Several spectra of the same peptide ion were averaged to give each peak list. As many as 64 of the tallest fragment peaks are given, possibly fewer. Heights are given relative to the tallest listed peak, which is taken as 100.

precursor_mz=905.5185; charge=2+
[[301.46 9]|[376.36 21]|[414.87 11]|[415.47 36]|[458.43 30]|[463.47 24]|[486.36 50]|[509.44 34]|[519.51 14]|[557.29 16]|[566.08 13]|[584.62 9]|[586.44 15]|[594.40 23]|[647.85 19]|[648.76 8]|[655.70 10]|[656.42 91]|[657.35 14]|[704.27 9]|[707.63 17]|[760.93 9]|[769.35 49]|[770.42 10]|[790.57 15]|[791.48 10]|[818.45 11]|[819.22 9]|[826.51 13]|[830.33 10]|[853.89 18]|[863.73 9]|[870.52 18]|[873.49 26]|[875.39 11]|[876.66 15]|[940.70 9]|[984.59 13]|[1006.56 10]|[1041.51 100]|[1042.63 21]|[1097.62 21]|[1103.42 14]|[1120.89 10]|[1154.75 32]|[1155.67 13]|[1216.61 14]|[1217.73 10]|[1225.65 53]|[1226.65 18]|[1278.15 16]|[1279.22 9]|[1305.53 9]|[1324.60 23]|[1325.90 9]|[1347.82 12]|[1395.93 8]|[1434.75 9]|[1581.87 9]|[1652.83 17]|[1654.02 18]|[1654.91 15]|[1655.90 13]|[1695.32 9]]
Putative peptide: (tmt)-ANAVAIGNYLMSK(tmt), firm, 99%
Elemental formula: C75[13C]8H138N18[15N]2O22S; Calculated monoisotopic mass: 1809.0224 Da; Bonds covered: 12 of 12
Marked peaks:
[[301.46 9] "b1"|[376.36 21] "y1"|[414.87 11] "none"|[415.47 36] "b2"|[458.43 30] "a3"|[463.47 24] "y2"|[486.36 50] "b3"|[509.44 34] "none"|[519.51 14] "none"|[557.29 16] "a4"|[566.08 13] "none"|[584.62 9] "none"|[586.44 15] "none"|[594.40 23] "y3"|[647.85 19] "none"|[648.76 8] "none"|[655.70 10] "none"|[656.42 91] "b5"|[657.35 14] "b5 13C"|[704.27 9] "none"|[707.63 17] "y4"|[760.93 9] "none"|[769.35 49] "b6"|[770.42 10] "b6 13C"|[790.57 15] "none"|[791.48 10] "none"|[818.45 11] "none"|[819.22 9] "none"|[826.51 13] "b7"|[830.33 10] "none"|[853.89 18] "none"|[863.73 9] "none"|[870.52 18] "y5"|[873.49 26] "none"|[875.39 11] "none"|[876.66 15] "none"|[940.70 9] "b8"|[984.59 13] "y6"|[1006.56 10] "none"|[1041.51 100] "y7"|[1042.63 21] "y7 13C"|[1097.62 21] "none"|[1103.42 14] "none"|[1120.89 10] "none"|[1154.75 32] "y8"|[1155.67 13] "y8 13C"|[1216.61 14] "b10"|[1217.73 10] "b10 13C"|[1225.65 53] "y9"|[1226.65 18] "y9 13C"|[1278.15 16] "none"|[1279.22 9] "none"|[1305.53 9] "none"|[1324.60 23] "y10"|[1325.90 9] "none"|[1347.82 12] "b11"|[1395.93 8] "y11"|[1434.75 9] "b12"|[1581.87 9] "none"|[1652.83 17] "none"|[1654.02 18] "none"|[1654.91 15] "none"|[1655.90 13] "none"|[1695.32 9] "none"]

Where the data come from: Sample source (organism): Zea mays. These are CID spectra. Fragment masses are of low resolution, good to about 0.5 m/z.